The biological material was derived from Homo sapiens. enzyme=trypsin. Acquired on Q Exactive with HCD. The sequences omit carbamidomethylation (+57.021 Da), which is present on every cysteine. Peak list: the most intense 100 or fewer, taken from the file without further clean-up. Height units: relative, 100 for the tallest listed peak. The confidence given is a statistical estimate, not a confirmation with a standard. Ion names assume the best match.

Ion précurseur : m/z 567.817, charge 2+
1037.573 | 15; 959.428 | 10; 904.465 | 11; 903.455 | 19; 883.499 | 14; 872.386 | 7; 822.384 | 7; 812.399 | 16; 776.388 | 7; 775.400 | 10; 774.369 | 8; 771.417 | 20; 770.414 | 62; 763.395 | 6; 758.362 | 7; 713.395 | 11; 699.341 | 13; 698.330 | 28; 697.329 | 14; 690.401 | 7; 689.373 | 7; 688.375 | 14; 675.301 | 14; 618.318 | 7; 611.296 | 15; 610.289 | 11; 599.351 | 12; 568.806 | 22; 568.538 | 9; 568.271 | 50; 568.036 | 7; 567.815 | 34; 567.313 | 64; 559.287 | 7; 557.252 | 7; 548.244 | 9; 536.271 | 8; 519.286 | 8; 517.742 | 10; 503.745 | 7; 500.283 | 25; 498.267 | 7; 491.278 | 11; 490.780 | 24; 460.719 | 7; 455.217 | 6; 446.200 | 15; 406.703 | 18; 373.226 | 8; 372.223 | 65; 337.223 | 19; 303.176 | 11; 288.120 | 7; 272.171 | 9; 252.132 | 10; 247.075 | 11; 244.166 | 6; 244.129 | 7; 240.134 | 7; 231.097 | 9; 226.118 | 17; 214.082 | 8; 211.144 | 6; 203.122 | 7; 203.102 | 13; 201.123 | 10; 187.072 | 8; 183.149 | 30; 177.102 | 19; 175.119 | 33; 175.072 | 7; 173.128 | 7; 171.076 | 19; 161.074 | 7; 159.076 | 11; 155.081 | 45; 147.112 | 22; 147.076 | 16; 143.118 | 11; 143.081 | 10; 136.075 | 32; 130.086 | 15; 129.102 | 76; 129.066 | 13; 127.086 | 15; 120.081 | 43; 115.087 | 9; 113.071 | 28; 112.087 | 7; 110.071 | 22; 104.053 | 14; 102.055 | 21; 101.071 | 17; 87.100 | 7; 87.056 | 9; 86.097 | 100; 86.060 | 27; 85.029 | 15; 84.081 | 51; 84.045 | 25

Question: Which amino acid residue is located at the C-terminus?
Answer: K (lysine).

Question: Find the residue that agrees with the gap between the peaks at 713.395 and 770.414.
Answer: It works out to 57.019, which fits glycine (G) (residue mass 57.021).

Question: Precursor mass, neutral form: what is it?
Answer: The m/z less the proton mass (1.00728), all multiplied by 2, is 1133.619 Da.

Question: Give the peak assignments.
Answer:
86.097	Imm-L/I
129.102	y1-18
372.223	y4
770.414	y9
84.081	Imm-K-17
155.081	b2
567.815	parent^2
500.283	y6
490.780	y11^2
147.112	y1
771.417	y9+i
226.118	internal GAP
1037.573	y12
130.086	y1-17
127.086	a2
883.499	y10
599.351	y7
491.278	y11^2+i
713.395	y8
201.123	y2-17
252.132	b3
87.056	Imm-N
373.226	y4+i
519.286	y12^2
87.100	Imm-L/I+i
618.318	b7-17

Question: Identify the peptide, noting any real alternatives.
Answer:
  PGPIGNVGAPGAK - 0.99

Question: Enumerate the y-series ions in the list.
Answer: y1, y4, y6, y7, y8, y9, y10, y11 and y12.

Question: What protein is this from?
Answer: Collagen alpha-1(I) chain (COL1A1, P02452), residues 850 to 862.

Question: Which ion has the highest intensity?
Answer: The peak at m/z 86.097 belongs to Imm-L/I, i.e. the immonium ion of leucine or isoleucine.